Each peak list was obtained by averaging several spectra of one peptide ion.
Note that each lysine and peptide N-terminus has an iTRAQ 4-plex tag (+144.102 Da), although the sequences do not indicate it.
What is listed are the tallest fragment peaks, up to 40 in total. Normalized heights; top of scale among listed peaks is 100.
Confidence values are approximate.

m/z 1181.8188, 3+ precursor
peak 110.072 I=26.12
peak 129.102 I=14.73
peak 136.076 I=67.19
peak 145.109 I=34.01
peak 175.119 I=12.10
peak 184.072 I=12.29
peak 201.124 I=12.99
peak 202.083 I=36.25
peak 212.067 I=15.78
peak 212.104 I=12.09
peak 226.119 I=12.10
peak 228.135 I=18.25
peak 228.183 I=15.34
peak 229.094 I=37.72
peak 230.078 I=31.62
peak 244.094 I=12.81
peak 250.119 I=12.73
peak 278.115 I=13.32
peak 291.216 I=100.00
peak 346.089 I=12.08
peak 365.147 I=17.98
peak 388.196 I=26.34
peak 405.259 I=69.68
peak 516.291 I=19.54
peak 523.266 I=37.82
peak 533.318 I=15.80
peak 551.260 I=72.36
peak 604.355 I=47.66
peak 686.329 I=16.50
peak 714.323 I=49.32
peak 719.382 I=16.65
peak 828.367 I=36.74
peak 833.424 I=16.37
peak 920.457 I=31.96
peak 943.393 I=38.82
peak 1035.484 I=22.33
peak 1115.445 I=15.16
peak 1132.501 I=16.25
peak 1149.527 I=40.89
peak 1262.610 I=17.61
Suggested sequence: ENYYNDGDNDDDDDISNYLNDSNDAQNK (0.99)
Modifications: only the fixed ones; Calculated mass: 3542.4346 Da; Matched intensity: 86%; Backbone bonds with an ion: 16 of 27
Peaks accounted for: 291.216: y1 +K | 405.259: y2 +N | 533.318: y3 +Q | 604.355: y4 +A | 719.382: y5 +D | 833.424: y6 +N | 920.457: y7 +S | 1035.484: y8 +D | 1149.527: y9 +N | 1262.610: y10 +L | 388.196: b2 +EN | 551.260: b3 +Y | 714.323: b4 +Y | 828.367: b5 +N | 943.393: b6 +D | 1115.445: b8 +GD | 516.291: y3-17 | 1132.501: y9-17 | 523.266: a3 | 686.329: a4 | 184.072: internal SN-18 | 201.124: internal IS | 202.083: internal SN | 228.135: internal LN | 230.078: internal ND | 250.119: internal NY-28 | 278.115: internal NY | 346.089: internal DDD | 365.147: internal SNY | 136.076: immonium Y | 145.109: intact tag

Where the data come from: The sample derives from Plasmodium falciparum. Peptide fragmentation: HCD.